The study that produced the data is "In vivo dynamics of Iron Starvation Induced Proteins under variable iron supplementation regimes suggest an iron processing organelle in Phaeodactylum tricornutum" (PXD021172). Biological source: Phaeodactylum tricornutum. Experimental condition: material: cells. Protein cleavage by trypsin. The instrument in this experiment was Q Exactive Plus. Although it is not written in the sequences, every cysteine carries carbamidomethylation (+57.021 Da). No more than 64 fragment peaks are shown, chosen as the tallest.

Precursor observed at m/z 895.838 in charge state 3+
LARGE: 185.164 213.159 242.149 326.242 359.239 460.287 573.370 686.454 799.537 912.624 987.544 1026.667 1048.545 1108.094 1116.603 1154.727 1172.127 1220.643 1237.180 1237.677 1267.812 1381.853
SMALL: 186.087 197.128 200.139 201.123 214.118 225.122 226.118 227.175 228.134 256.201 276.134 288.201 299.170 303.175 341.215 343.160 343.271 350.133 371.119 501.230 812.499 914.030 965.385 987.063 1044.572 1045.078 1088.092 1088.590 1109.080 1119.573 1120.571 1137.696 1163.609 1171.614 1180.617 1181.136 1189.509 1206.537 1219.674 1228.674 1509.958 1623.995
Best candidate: IVLQGSDFSDNKNLQNLLILTAIR 99%
PTMs: none
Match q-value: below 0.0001
Protein: Clathrin heavy chain (CHC, B7G4Y3)
Location: 1007-1030
Organism: Phaeodactylum tricornutum
Labelled peaks: 185.164 = a2 | 186.087 = int. QG | 200.139 = int. NL-CO | 213.159 = b2 | 227.175 = int. LL | 228.134 = int. NL | 242.149 = int. LQ | 288.201 = y2 | 299.170 = int. LQG | 326.242 = b3 | 341.215 = int. VLQ | 350.133 = int. SDF | 359.239 = y3 | 460.287 = y4 | 573.370 = y5 | 686.454 = y6 | 799.537 = y7 | 812.499 = y14²⁺ | 912.624 = y8 | 987.063 = y17²⁺ | 1026.667 = y9 | 1044.572 = y18²⁺ | 1045.078 = y18²⁺+i | 1048.545 = b19-NH3²⁺ | 1088.092 = y19²⁺ | 1088.590 = y19²⁺+i | 1108.094 = y20-NH3²⁺ | 1116.603 = y20²⁺ | 1137.696 = y10-NH3 | 1154.727 = y10 | 1171.614 = y21-H2O²⁺ | 1172.127 = y21-NH3²⁺ | 1180.617 = y21²⁺ | 1228.674 = y22-NH3²⁺ | 1237.180 = y22²⁺ | 1237.677 = y22²⁺+i | 1267.812 = y11 | 1381.853 = y12 | 1509.958 = y13 | 1623.995 = y14